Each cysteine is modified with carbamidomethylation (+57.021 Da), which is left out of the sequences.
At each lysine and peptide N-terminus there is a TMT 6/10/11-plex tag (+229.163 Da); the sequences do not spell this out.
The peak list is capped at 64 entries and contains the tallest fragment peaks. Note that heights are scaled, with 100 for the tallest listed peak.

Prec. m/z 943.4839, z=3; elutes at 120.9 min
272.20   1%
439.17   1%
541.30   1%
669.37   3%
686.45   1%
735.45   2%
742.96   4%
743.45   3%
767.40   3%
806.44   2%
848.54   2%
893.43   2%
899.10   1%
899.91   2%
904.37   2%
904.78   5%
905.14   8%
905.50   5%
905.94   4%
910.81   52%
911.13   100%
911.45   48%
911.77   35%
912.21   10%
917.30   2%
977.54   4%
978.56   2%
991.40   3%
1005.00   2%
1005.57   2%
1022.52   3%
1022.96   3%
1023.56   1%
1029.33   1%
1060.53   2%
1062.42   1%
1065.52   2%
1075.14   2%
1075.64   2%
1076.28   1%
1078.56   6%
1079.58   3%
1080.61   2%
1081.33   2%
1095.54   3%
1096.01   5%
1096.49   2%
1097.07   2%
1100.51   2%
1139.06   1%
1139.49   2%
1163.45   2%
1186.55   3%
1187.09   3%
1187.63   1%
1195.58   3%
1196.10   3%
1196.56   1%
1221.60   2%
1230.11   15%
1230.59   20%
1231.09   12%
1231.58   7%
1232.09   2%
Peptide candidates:
#1 LSSAFIETPITLYTASHGASLS(ph)PR | 0.95
PTMs: phosphorylation on S22
Formula: C121[13C]4H200N30[15N]O41P
Monoisotopic mass: 2827.4360 Da
Precursor error: -2.2 ppm
Protein: Filensin (BFSP1, Q06002)
Organism: Bos taurus
Neutral mass: 2827.430 Da
What each peak is: 541.30 = y5-H3PO4 | 669.37 = y7-H3PO4 | 735.45 = b5 | 742.96 = b12-H2O^2 | 767.40 = y7 | 806.44 = y8-H3PO4 | 848.54 = b6 | 893.43 = y9-H3PO4 | 911.13 = precursor-H3PO4^3 | 977.54 = b7 | 978.56 = b7+i | 991.40 = y9 | 1022.52 = b17-H2O^2 | 1065.52 = y11-H3PO4 | 1078.56 = b8 | 1079.58 = b8+i | 1095.54 = b19^2 | 1195.58 = b21^2 | 1230.59 = b22-H3PO4^2

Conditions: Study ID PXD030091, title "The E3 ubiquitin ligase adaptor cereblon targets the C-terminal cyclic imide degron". Species in the dataset: Homo sapiens and Bos taurus. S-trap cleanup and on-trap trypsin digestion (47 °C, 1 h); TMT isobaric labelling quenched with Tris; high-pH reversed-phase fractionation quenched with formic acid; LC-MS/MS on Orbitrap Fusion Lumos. Conditions of this sample: material: eye lens; extract: tryptic peptides, high-pH reversed-phase fraction; fraction: 4. The peptides result from digestion with trypsin. Data were collected with CID fragmentation on Orbitrap Fusion Lumos. Fragment tolerance: 0.5 m/z.